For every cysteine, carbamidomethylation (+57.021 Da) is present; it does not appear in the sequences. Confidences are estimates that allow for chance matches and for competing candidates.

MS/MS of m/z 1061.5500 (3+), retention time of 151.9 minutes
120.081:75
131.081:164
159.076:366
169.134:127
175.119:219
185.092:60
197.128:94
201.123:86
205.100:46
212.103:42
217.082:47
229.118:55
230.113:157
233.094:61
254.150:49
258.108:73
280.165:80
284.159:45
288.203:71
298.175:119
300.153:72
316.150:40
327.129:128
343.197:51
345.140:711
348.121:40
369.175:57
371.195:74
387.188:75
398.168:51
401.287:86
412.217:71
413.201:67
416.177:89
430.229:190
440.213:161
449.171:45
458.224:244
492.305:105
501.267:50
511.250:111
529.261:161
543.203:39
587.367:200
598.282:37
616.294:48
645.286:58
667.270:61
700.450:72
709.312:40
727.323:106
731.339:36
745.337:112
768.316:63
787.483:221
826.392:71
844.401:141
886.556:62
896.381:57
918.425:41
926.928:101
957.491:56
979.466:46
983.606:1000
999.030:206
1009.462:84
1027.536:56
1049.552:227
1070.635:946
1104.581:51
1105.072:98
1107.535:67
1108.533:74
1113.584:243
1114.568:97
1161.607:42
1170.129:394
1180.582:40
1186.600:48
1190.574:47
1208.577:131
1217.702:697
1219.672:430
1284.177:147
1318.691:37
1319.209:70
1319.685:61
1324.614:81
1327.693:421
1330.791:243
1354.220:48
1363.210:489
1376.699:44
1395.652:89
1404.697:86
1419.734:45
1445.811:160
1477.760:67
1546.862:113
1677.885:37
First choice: unassigned
Precursor neutral mass: 3181.628 Da

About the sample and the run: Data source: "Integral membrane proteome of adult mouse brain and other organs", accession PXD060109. Sample species: Mus musculus. Sample details: genotype: wild type; material: kidney; extract: integral membrane fraction (carbonate-extracted); time: adult. The protease used was trypsin.